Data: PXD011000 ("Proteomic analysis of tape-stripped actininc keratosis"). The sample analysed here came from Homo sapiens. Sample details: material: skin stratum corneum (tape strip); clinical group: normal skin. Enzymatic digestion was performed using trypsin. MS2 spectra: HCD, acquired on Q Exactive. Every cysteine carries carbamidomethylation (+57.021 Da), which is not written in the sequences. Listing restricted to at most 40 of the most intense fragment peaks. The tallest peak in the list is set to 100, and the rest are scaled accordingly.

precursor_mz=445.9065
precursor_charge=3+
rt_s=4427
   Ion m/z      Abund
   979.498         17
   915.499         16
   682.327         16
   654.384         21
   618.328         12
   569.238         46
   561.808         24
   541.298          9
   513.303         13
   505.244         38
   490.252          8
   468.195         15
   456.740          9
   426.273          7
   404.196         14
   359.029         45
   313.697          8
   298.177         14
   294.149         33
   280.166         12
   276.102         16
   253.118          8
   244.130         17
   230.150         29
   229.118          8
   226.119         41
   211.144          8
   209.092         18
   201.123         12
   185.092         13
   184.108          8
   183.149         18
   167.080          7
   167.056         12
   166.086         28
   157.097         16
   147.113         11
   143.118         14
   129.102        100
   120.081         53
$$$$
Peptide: none found
Neutral mass: 1334.698 Da